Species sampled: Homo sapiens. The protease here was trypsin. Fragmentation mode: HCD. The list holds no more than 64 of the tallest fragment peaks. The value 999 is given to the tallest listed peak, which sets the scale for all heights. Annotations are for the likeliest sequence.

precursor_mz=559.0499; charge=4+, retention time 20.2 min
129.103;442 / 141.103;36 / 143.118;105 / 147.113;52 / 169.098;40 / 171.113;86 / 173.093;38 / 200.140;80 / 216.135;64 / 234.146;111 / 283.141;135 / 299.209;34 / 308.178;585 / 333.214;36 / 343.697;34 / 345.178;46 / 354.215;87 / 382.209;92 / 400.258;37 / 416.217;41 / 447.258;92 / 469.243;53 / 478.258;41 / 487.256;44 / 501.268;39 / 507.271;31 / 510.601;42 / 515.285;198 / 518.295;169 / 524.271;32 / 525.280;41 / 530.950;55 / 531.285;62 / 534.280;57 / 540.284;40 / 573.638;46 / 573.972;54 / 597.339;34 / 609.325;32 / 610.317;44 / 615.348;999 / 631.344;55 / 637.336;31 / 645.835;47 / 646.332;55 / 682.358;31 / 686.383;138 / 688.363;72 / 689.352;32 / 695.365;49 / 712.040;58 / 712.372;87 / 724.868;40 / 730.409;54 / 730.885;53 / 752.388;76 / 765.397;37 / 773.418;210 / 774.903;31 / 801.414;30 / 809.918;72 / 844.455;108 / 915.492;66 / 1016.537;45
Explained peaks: 129.103 y1-H2O; 141.103 b3-H2O(2+); 143.118 a2; 147.113 y1; 169.098 int. AP; 171.113 b2; 173.093 int. TA; 200.140 int. AK; 216.135 y2-H2O; 234.146 y2; 283.141 int. PAN; 299.209 b3; 308.178 y6(2+); 333.214 y3; 343.697 y7(2+); 345.178 int. KTD; 382.209 int. PANV; 400.258 b4; 416.217 int. AKTD; 447.258 y4; 469.243 int. PANVS; 501.268 y5-NH3; 515.285 b5; 518.295 y5; 534.280 y21(4+); 540.284 b16(3+); 573.638 y17(3+); 573.972 y17(3+) iso1; 597.339 y6-H2O; 609.325 b11(2+); 615.348 y6; 686.383 y7; 688.363 y20(3+); 695.365 b13(2+); 712.040 y21(3+); 712.372 y21(3+) iso1; 730.409 b7; 730.885 b14(2+); 752.388 y15(2+); 765.397 b15-H2O(2+); 773.418 y8; 801.414 b16-NH3(2+); 809.918 b16(2+); 844.455 y9; 915.492 y10; 1016.537 y11
First choice: VAKTDSKTEEKTAASAPANVSK (prob. 99%)
Modified residues: none; Formula: C93H161N27O36; Error: +4.8 ppm; Matched intensity: 86%; Source protein: RalBP1-associated Eps domain-containing protein 1 (REPS1, Q96D71); Taxon: Homo sapiens; Observed mass: 2232.170 Da